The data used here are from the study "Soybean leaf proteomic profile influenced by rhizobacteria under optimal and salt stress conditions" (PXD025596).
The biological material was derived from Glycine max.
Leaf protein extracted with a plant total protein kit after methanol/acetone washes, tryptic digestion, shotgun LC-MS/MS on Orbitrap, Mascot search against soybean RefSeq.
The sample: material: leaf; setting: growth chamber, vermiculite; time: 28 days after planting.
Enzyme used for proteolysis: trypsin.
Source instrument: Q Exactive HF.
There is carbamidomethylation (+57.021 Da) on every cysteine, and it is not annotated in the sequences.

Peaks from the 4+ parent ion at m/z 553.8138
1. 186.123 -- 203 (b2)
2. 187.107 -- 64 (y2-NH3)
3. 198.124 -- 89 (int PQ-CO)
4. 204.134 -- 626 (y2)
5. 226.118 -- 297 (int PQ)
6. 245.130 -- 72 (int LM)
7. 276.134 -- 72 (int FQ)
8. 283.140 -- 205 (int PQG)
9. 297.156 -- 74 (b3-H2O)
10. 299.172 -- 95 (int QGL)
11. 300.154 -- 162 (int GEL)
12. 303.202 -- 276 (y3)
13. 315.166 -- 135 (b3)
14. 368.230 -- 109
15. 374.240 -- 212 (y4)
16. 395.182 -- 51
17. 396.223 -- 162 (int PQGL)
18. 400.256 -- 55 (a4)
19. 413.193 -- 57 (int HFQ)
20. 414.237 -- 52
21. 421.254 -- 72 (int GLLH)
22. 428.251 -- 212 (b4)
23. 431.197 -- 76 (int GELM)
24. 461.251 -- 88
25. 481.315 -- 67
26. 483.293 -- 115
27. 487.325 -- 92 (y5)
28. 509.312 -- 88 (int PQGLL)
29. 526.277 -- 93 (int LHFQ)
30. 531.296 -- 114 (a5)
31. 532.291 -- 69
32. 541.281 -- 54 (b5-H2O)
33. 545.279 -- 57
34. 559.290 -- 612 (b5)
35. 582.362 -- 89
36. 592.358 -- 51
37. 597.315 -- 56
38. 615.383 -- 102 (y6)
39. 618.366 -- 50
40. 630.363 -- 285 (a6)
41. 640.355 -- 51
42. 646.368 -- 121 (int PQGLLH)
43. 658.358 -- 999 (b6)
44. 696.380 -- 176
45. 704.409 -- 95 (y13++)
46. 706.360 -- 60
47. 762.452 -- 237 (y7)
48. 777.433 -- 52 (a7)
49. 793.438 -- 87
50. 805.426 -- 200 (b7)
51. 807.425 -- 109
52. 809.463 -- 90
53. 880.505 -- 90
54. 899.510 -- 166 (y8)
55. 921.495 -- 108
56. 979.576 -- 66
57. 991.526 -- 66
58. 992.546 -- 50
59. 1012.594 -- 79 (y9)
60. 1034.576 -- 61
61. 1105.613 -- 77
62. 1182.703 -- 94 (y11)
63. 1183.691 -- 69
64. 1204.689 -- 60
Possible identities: {"KGELMVFPQGLLHFQIAVGK": 0.99}
Precursor mass error: +1.0 ppm; Cleavages seen: 15 of 19; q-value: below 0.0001; Neutral mass: 2211.226 Da